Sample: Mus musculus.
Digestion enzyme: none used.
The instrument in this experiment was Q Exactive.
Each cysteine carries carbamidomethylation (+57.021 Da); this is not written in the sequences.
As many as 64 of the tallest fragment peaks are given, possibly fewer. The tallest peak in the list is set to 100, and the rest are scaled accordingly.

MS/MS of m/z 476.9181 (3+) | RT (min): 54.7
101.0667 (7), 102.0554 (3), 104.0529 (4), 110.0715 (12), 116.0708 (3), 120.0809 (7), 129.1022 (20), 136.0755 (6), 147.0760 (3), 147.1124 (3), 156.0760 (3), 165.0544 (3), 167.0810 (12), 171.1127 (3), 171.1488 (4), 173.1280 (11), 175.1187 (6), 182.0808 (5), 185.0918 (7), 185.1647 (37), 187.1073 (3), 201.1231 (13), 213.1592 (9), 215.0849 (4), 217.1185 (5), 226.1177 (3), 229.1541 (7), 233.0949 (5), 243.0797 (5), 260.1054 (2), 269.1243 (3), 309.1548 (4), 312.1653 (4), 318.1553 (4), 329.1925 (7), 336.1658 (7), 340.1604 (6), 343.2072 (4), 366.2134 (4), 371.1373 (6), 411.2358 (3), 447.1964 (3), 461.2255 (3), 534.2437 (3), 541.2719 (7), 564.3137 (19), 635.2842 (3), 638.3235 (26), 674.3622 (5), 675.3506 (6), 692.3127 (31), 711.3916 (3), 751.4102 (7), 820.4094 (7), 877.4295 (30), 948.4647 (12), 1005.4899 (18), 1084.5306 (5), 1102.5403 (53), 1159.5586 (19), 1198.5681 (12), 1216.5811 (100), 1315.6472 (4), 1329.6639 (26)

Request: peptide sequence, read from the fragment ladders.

With a charge of 3+, the precursor at m/z 476.9181 amounts to 1427.732 Da as a neutral molecule.

The y series goes from the C-terminus, and its starting value is water plus a proton (19.018):
y1 175.1187: +156.1009 = R
y 534.2437: +359.1250 = an open gap
y 692.3127: +158.0690 = a gap (could be A + S, or G + T, in either order)
y 820.4094: +128.0967 = K
y 877.4295: +57.0201 = G
y 948.4647: +71.0352 = A
y 1005.4899: +57.0252 = G
y 1102.5403: +97.0504 = P
y 1159.5586: +57.0183 = G
y 1216.5811: +57.0225 = G
y 1329.6639: +113.0828 = L/I
Subtracting the last y ion from MH+: 99.08 = V

So far the sequence reads VLGGPGAGK[158.0690][359.1250]R, with masses in place of the unread parts. Any L could be I.

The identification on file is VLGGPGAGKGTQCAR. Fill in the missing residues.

GT accounts for the 158.0690 gap (calc. 158.069).
QC(+57.02)A accounts for the 359.1250 gap (calc. 359.126).
Calculated mass 1427.730 Da; observed 1427.732 Da.

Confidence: very high
Explained peaks: 171.1127 is internal LG, 175.1187 is y1, 185.1647 is a2, 213.1592 is b2, 226.1177 is internal PGA, 269.1243 is internal GGPG, 411.2358 is internal PGAGK, 534.2437 is y4, 692.3127 is y6, 820.4094 is y7, 877.4295 is y8, 948.4647 is y9, 1005.4899 is y10, 1084.5306 is y11-H2O, 1102.5403 is y11, 1159.5586 is y12, 1198.5681 is y13-H2O, 1216.5811 is y13, 1329.6639 is y14